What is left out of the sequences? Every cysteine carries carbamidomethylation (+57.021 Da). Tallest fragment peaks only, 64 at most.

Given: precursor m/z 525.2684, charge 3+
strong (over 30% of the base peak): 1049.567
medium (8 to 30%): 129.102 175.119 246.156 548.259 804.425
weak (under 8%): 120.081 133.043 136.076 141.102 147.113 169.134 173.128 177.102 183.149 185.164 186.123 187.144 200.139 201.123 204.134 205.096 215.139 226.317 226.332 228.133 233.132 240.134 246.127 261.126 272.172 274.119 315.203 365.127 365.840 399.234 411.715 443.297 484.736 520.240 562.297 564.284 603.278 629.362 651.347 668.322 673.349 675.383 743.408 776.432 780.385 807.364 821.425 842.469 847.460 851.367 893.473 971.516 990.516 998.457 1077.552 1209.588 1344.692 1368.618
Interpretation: M[Oxidation]LENVEVNGEKPAK 90%
Modified residues: oxidation on M1
Chemical formula: C66H112N18O24S
Explained intensity: 18%
Bonds covered: 8 of 13
Measured neutral mass: 1572.783 Da
Marked peaks: [(129.102, "y1-H2O"), (147.113, "y1"), (200.139, "y2-H2O"), (201.123, "y2-NH3"), (233.132, "a2"), (261.126, "b2"), (315.203, "y3"), (443.297, "y4"), (603.278, "b5"), (629.362, "y6"), (668.322, "b6-CH4SO"), (743.408, "y7"), (842.469, "y8"), (971.516, "y9")]
Another precursor seems to contribute: RIEYIEAR, charge 2, m/z 525.29; its peaks: y1 175.119, y2 246.156, b3 399.234, b4 562.297, y5 651.347, b5 675.383, y6 780.385, b6 804.425, y7 893.473

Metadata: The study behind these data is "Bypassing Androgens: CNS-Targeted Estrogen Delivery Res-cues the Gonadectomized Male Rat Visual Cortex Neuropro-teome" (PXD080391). Taxon: Rattus norvegicus. Visual cortex homogenized in 8 M urea, reduced, alkylated, trypsin digested, C18 cleanup; nanoLC on PepMap Neo C18 with Orbitrap Exploris 480, positive mode, DDA (90 min gradient) and DIA (60 min, variable 8 m/z windows). The sample: strain: Brown Norway; material: visual cortex; treatment: orchiectomy. Protease for the digest: trypsin. The instrument was Orbitrap Exploris 480.